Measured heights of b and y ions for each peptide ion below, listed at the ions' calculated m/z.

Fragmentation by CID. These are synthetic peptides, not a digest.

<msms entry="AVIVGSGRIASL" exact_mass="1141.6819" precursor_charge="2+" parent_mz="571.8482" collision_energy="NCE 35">
<moz>171.113 219.134 284.197 290.171 370.724 383.265 403.255 427.266 430.253 440.287 462.785 486.795 506.301 527.319 536.330 559.356 584.340 616.378 703.410 740.441 760.431 853.525 859.500 924.562 972.584 1011.595</moz>
<rel_int>4 32 36 7 3 36 10 8 7 18 15 57 81 21 10 6 2 28 33 17 100 25 48 90 13 7</rel_int>
<ann>"b2" "y2" "b3" "y3" "b8²⁺" "b4" "y4" "b9²⁺" "y9²⁺" "b5" "b10²⁺" "y10²⁺" "b11²⁺" "b6" "y11²⁺" "y5" "b7" "y6" "y7" "b8" "y8" "b9" "y9" "b10" "y10" "b11"</ann>
</msms>

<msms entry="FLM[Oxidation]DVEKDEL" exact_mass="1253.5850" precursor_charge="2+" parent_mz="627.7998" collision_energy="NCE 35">
<moz>261.160 376.171 408.195 424.206 440.218 497.731 504.266 523.222 554.266 562.252 633.309 732.377 751.333 847.404 879.428 994.440 1123.498</moz>
<rel_int>10 4 10 1 2 38 17 8 6 100 4 6 18 27 6 44 23</rel_int>
<ann>"b2" "y3" "b3" "y7²⁺" "b7²⁺" "b8²⁺" "y4" "b4" "y9²⁺" "b9²⁺" "y5" "y6" "b6" "y7" "b7" "y8" "b9"</ann>
</msms>

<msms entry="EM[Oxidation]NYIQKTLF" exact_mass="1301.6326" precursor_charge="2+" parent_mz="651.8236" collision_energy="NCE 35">
<moz>277.085 279.170 380.218 391.128 462.218 508.313 512.742 513.785 554.192 569.284 587.302 636.372 667.276 749.456 795.334 912.519 923.429 1024.477 1026.562 1137.561</moz>
<rel_int>5 15 2 3 3 54 38 3 11 100 3 32 10 28 18 3 8 18 7 9</rel_int>
<ann>"b2" "y2" "y3" "b3" "b7²⁺" "y4" "b8²⁺" "y8²⁺" "b4" "b9²⁺" "y9²⁺" "y5" "b5" "y6" "b6" "y7" "b7" "b8" "y8" "b9"</ann>
</msms>

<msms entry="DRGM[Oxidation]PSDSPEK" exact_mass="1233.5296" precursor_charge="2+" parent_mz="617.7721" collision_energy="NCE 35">
<moz>373.208 460.240 476.192 560.259 660.277 759.352 775.304 862.336 1088.431</moz>
<rel_int>11 100 7 68 4 11 89 18 14</rel_int>
<ann>"y3" "y4" "b4" "y10²⁺" "b6" "y7" "b7" "b8" "b10"</ann>
</msms>